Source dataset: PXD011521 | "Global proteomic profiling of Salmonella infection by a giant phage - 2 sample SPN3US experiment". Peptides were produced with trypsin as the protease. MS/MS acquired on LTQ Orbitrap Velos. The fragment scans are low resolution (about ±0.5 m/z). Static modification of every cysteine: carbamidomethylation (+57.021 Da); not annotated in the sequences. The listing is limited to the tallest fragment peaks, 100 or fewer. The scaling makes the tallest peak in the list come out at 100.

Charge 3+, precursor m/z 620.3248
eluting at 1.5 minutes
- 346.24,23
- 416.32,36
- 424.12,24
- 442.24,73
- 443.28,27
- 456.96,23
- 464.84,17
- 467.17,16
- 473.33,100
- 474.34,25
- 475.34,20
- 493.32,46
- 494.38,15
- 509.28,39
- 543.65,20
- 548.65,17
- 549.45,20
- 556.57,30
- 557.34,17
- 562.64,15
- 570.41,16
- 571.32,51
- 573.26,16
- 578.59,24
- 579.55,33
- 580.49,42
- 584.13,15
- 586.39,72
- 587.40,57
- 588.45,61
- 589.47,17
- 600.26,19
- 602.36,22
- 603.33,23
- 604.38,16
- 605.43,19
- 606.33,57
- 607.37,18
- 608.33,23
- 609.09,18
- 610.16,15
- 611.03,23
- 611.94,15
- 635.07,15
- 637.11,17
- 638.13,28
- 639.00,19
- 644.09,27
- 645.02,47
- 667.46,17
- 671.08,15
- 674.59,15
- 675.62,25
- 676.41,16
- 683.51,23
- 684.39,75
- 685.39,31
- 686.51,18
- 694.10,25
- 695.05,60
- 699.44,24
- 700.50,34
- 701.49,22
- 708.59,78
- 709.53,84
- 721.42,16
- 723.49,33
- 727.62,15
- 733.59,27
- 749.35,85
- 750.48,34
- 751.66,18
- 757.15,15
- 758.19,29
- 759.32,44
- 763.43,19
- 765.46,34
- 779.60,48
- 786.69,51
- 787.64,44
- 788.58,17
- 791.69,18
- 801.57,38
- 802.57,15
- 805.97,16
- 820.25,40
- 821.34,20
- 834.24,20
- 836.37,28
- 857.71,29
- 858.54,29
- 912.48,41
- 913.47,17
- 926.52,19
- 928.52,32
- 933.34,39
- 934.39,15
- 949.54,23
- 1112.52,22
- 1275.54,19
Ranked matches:
- GDLGVEIP(ox)VEEVIFAQK (prob. 0.60)
- something else (prob. 0.40)
Precursor neutral mass: 1857.953 Da
Labelled peaks: 346.24 y3 +AQK, 493.32 y4 +F, 606.33 y5 +I, 588.45 y10 2+, 645.02 y11 2+ +I, 709.53 y12 2+ +E, 759.32 y13 2+ +V, 442.24 b5, 571.32 b6 +E, 684.39 b7 +I, 443.28 b5 M+1, 494.38 y4 M+1, 607.37 y5 M+1, 685.39 b7 M+1